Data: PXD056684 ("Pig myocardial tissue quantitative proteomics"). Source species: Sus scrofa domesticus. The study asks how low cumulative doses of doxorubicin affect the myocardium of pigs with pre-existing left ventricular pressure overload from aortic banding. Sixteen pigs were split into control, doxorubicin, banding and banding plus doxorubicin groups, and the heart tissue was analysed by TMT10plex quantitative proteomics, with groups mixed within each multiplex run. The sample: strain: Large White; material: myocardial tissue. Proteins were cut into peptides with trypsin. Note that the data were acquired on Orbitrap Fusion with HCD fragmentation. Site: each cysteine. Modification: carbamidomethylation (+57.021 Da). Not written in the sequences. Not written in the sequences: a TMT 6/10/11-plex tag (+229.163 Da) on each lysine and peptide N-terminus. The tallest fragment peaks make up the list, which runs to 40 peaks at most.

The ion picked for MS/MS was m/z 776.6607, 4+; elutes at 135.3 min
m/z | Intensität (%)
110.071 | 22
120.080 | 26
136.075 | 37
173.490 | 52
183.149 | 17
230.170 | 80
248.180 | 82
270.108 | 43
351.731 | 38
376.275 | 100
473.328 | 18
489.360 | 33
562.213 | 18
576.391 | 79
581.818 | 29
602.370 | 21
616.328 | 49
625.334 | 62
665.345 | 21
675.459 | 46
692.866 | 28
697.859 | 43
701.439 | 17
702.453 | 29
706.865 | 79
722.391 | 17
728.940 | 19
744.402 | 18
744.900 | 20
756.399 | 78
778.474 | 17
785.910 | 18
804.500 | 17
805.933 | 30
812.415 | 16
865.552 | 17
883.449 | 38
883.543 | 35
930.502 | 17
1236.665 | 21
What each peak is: 376.275 [y1]; 489.360 [y2]; 576.391 [y3]; 675.459 [y4]; 804.500 [y5]; 1236.665 [y9]; 702.453 [b2]; 351.731 [b2^2]; 581.818 [b7^2]; 625.334 [b8^2]; 706.865 [b9^2]; 756.399 [b10^2]; 805.933 [b11^2]; 616.328 [b8-H2O^2]; 697.859 [b9-H2O^2]; 270.108 [int PGD]; 562.213 [int PGDYE]; 136.075 [immonium Y]; 230.170 [intact tag]
Likeliest peptide: KDGSCGVSYVVQEPGDYEVSIK, probability 99%
PTMs: only the fixed ones
Chemical formula: C128[13C]12H222N29[15N]3O44S
Share of listed intensity explained: 63%
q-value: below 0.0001
Neutral mass: 3102.614 Da